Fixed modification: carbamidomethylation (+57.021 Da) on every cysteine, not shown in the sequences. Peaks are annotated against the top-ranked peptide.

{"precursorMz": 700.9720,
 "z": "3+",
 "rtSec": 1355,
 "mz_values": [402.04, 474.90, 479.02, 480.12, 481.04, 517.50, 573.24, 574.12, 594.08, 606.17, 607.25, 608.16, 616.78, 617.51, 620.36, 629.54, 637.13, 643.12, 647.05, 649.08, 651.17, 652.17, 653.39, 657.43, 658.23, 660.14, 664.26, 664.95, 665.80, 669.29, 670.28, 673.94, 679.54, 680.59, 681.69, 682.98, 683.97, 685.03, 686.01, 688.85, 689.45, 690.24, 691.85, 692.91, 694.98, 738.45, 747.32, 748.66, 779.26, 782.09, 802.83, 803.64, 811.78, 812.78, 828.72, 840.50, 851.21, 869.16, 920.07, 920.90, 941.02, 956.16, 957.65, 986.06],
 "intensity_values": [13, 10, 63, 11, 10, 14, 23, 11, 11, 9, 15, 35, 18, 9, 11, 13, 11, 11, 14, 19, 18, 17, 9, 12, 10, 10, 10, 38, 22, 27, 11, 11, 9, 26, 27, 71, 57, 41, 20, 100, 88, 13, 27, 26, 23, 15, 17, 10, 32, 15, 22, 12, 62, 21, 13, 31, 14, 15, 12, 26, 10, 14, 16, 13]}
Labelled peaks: [(479.02, "y4"), (480.12, "y4 13C"), (573.24, "b10++"), (608.16, "y5"), (616.78, "b11++"), (660.14, "b12++"), (747.32, "b14++"), (782.09, "y7"), (811.78, "b15++"), (840.50, "b16++"), (869.16, "y8"), (956.16, "y9")]
Matches:
1. KTEDEQTEAISSSSEGCSR, probability 0.99
Monoisotopic mass: 2099.8913 Da
Precursor mass error: +1.4 ppm
Explained intensity: 22%
Cleavages seen: 6 of 18
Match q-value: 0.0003

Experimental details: Cleaved with trypsin. These are CID spectra. The fragment scans are low resolution (about ±0.5 m/z).